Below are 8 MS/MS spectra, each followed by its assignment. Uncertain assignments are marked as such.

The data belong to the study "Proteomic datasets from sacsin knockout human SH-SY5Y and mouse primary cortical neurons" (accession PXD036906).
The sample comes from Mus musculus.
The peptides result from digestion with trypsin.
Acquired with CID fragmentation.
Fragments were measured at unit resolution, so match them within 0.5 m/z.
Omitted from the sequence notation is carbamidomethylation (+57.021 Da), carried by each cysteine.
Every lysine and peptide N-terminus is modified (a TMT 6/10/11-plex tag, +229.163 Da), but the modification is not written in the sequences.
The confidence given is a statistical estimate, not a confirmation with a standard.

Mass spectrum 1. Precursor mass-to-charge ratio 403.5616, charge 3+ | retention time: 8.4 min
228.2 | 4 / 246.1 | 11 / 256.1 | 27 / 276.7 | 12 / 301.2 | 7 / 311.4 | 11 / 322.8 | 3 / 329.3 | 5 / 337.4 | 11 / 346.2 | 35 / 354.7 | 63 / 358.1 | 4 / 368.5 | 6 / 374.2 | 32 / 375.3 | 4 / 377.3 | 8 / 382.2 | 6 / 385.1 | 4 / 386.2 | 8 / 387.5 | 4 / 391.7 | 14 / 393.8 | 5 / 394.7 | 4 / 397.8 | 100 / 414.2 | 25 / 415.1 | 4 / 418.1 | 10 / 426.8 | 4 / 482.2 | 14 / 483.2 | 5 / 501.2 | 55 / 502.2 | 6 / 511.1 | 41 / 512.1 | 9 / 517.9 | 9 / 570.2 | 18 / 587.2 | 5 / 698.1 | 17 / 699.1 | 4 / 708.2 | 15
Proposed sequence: ALSS[Dehydrated]QHQAR
Confidence in the match: 85%
Also possible: none
Formula: C48[13C]4H86N17[15N]O15 | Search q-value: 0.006 | Protein: Endoplasmic reticulum chaperone BiP (Hspa5, P20029)
Peaks accounted for: 246.1 = y2, 374.2 = y3, 511.1 = y4, 256.1 = y4++, 708.2 = y6, 354.7 = y6++, 301.2 = b1, 414.2 = b2, 501.2 = b3, 570.2 = b4, 418.1 = b6++, 482.2 = b7++, 517.9 = b8++, 276.7 = b4-H2O++, 386.2 = a2, 397.8 = precursor-H2O+++, 375.3 = y3 M+1, 415.1 = b2 M+1, 502.2 = b3 M+1, 512.1 = y4 M+1

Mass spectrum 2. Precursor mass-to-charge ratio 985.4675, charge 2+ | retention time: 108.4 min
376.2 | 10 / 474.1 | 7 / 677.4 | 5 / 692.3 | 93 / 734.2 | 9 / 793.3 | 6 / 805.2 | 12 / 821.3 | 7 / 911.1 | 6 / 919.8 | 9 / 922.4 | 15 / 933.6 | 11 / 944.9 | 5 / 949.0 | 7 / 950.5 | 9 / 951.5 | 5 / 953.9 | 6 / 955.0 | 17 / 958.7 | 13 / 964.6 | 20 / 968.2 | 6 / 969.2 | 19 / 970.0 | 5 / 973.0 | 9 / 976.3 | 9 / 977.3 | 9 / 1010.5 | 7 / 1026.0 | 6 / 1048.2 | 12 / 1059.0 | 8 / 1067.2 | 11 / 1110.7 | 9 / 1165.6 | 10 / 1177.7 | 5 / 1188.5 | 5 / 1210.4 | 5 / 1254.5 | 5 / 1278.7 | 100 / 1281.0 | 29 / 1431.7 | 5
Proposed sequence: YADLTEDQLPSCESL
Confidence in the match: 70%
Also possible: none
Peaks accounted for: 805.2 = y7, 933.6 = y8, 1048.2 = y9, 1177.7 = y10, 793.3 = b5, 922.4 = b6, 1165.6 = b8, 692.3 = y6 or b4, 1278.7 = y11 or b9, 976.3 = precursor-H2O++, 977.3 = precursor-NH3++

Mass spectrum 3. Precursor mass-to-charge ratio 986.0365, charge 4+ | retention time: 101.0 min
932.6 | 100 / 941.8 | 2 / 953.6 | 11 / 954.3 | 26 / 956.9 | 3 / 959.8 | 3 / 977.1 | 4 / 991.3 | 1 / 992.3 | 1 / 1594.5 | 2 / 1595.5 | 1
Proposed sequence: KITAFVPNDGCLNFIEENDEVLVAGFGRK at M+1
Confidence in the match: 55%
Also possible: none
Peaks accounted for: no assignments

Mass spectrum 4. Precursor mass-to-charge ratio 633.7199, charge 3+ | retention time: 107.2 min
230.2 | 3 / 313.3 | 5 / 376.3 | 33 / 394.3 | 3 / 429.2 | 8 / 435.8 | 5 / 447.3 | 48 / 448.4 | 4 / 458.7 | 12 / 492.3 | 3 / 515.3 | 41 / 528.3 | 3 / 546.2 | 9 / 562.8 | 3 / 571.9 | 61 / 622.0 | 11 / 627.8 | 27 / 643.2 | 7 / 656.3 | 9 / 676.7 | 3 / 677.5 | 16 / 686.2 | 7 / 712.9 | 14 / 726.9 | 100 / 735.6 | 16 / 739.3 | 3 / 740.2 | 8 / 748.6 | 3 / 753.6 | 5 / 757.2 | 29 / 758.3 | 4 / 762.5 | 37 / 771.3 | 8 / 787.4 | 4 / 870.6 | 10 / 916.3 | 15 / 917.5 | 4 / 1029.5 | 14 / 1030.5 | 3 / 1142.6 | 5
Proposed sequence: TVLIMELINN[Ammonia-loss]VAK
Confidence in the match: 60%
Also possible: TVLIMELIN[Ammonia-loss]NVAK (confidence 15%)
Peaks accounted for (top candidate): 376.3 = y1, 447.3 = y2, 546.2 = y3, 643.2 = y4, 757.2 = y5, 870.6 = y6, 435.8 = y6++, 492.3 = y7++, 622.0 = y9++, 735.6 = y11++, 656.3 = b4, 787.4 = b5, 916.3 = b6, 458.7 = b6++, 1029.5 = b7, 1142.6 = b8, 571.9 = b8++, 677.5 = b10++, 726.9 = b11++, 762.5 = b12++, 429.2 = y2-H2O, 528.3 = y3-H2O, 739.3 = y5-H2O, 740.2 = y5-NH3, 562.8 = b8-H2O++, 515.3 = b7++ or a3, 627.8 = precursor-H2O+++, 448.4 = y2 M+1, 758.3 = y5 M+1, 917.5 = b6 M+1, 1030.5 = b7 M+1

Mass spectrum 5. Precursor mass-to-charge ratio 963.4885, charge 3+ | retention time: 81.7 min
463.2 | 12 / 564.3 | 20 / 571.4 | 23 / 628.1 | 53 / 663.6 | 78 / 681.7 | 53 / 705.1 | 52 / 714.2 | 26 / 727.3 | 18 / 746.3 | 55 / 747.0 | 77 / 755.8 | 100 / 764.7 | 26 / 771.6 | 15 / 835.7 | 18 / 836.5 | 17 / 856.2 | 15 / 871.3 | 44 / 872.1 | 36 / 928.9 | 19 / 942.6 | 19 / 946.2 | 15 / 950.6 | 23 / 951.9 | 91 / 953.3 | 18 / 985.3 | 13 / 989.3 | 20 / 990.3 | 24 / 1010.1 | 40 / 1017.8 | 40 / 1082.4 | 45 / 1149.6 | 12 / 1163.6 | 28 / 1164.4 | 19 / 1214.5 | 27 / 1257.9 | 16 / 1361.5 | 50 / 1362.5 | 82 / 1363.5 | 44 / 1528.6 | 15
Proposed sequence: GHNGW[Dioxidation]VTQIATTPQFPDMILSASR
Confidence in the match: 35%
Also possible: none
Peaks accounted for: 1361.5 = y12, 681.7 = y12++, 571.4 = b8++, 628.1 = b9++, 663.6 = b10++, 714.2 = b11++, 764.7 = b12++, 950.6 = b15++, 990.3 = b16-H2O++, 989.3 = y18++ or y9

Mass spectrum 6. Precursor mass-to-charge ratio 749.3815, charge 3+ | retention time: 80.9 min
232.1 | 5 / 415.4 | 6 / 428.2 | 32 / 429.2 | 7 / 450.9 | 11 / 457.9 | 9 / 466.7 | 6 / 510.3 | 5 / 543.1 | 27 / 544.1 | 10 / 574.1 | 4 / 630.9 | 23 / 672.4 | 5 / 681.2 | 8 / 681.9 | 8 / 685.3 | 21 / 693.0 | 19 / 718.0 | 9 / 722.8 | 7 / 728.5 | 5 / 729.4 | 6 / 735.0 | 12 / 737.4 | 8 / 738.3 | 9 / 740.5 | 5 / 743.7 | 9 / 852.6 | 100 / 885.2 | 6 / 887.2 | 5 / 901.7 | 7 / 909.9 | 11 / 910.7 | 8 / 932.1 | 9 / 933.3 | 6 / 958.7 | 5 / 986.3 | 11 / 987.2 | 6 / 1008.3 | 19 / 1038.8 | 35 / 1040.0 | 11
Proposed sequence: ACADATLSQITNN[Deamidated]IDPVGR
Confidence in the match: 60%
Also possible: ACADATLSQITN[Deamidated]NIDPVGR (confidence 25%)
Protein: Guanine nucleotide-binding protein G(I)/G(S)/G(T) subunit beta-1 (Gnb1, P62874)
Peaks accounted for (top candidate): 232.1 = y2, 428.2 = y4, 543.1 = y5, 885.2 = y8, 986.3 = y9, 718.0 = b5, 932.1 = b7, 574.1 = b9++, 630.9 = b10++, 681.2 = b11++, 738.3 = b12++, 852.6 = b14++, 909.9 = b15++, 1008.3 = b17++, 729.4 = b12-H2O++, 429.2 = y4 M+1, 544.1 = y5 M+1, 933.3 = b7 M+1, 987.2 = y9 M+1

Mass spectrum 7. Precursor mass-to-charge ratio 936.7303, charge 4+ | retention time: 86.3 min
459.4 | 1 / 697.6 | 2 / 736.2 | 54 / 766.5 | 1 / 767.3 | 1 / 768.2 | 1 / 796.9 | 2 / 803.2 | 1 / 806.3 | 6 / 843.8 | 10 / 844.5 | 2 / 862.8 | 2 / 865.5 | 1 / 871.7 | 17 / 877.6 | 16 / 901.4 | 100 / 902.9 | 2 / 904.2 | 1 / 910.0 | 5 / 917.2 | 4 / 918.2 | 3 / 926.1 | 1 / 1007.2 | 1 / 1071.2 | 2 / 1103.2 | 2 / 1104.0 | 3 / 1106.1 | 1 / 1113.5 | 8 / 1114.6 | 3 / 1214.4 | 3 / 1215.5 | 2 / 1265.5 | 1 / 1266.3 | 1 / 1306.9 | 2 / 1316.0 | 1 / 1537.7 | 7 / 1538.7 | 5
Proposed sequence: AAADLMAYCEAHAKEDPLLTPVPASENPFR at M+1
Confidence in the match: 90%
Also possible: none
Formula: C160[13C]8H262N40[15N]2O50S2 | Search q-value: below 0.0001 | Protein: Guanine nucleotide-binding protein G(I)/G(S)/G(O) subunit gamma-2 (Gng2, P63213)
Peaks accounted for: 917.2 = y8, 1113.5 = y10, 1214.4 = y11, 1537.7 = y14, 697.6 = b15+++, 1104.0 = b16++, 736.2 = b16+++, 877.6 = b20+++, 910.0 = b21+++, 843.8 = b19+++ or y21-H2O+++, 871.7 = b20-H2O+++ or b20-NH3+++, 918.2 = y8 M+1, 1114.6 = y10 M+1, 1215.5 = y11 M+1, 1538.7 = y14 M+1

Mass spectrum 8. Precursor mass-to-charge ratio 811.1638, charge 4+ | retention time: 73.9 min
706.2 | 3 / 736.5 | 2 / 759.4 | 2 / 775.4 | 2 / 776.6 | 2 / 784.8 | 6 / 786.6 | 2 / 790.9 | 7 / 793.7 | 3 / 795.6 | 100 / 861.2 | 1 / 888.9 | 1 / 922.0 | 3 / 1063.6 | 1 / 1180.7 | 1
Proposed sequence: SGGGGCGGGGSYSASSSSAAAAAAAAGAAVLPVK at M+1
Confidence in the match: 60%
Also possible: none
Peaks accounted for: no assignments